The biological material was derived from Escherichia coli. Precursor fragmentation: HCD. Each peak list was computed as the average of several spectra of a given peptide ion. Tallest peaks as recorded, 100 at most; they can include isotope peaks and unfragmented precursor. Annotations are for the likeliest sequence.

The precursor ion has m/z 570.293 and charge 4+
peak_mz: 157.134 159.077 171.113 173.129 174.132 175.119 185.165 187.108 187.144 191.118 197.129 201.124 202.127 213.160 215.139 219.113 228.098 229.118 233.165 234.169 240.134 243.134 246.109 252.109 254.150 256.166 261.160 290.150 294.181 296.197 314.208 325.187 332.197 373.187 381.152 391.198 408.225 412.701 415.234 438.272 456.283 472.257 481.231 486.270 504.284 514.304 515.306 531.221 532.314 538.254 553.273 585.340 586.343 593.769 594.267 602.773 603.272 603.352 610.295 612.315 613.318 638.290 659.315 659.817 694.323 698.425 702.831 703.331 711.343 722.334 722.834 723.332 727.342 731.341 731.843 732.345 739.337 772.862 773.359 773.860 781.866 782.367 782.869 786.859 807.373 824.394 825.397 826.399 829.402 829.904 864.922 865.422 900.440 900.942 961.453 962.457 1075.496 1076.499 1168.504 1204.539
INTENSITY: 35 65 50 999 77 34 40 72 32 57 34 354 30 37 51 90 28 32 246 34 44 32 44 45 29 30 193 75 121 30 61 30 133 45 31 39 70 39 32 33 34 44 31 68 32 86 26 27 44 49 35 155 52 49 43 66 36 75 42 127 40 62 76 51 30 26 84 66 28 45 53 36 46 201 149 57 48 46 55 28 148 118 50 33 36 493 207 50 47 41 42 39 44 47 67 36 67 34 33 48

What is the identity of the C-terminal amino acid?
K, lysine.

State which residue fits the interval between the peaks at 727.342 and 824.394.
The distance between the peaks is 97.052, which fits the residue mass of proline (P), 97.053.

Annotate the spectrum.
294.181 → y2
408.225 → y3
612.315 → y5
727.342 → y6
824.394 → y7
412.701 → y7^2
961.453 → y8
481.231 → y8^2
1075.496 → y9
538.254 → y9^2
1204.539 → y10
602.773 → y10^2
659.315 → y11^2
702.831 → y12^2
731.341 → y13^2
781.866 → y14^2
201.124 → b2
314.208 → b3
532.314 → b5
603.352 → b6
391.198 → y3-17
807.373 → y7-17
593.769 → y10-18^2
694.323 → y12-17^2
722.334 → y13-18^2
722.834 → y13-17^2
772.862 → y14-18^2
773.359 → y14-17^2
829.402 → y15-18^2
864.922 → y16-18^2
900.440 → y17-18^2
296.197 → b3-18
514.304 → b5-18
585.340 → b6-18
698.425 → b7-18
173.129 → a2
159.077 → int. TG
185.165 → int. VL-28
187.144 → int. LT-28
191.118 → int. FA-28
197.129 → int. LT-18
213.160 → int. VL
215.139 → int. LT
219.113 → int. FA
228.098 → int. TGS-18
233.165 → int. LF-28
243.134 → int. LE
246.109 → int. TGS
252.109 → int. NH
256.166 → int. AAL
261.160 → int. LF
290.150 → int. FAA
332.197 → int. LFA
381.152 → int. ENH
531.221 → int. PDGFN
174.132 → a2+i
202.127 → b2+i
234.169 → int. LF-28+i
515.306 → b5-18+i
586.343 → b6-18+i
594.267 → y10-18^2+i
603.272 → y10^2+i
613.318 → y5+i
659.817 → y11^2+i
703.331 → y12^2+i
723.332 → y13-17^2+i
731.843 → y13^2+i
732.345 → y13^2+2i
773.860 → y14-17^2+i
782.367 → y14^2+i
782.869 → y14^2+2i
825.397 → y7+i
826.399 → y7+2i
829.904 → y15-18^2+i
865.422 → y16-18^2+i
900.942 → y17-18^2+i
962.457 → y8+i
1076.499 → y9+i

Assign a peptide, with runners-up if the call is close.
  TVLFAALTGSLENHPDGFNFK (0.99)

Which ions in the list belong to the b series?
b2, b3, b5 and b6.

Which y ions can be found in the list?
y2, y3, y5, y6, y7, y8, y9, y10, y11, y12, y13 and y14.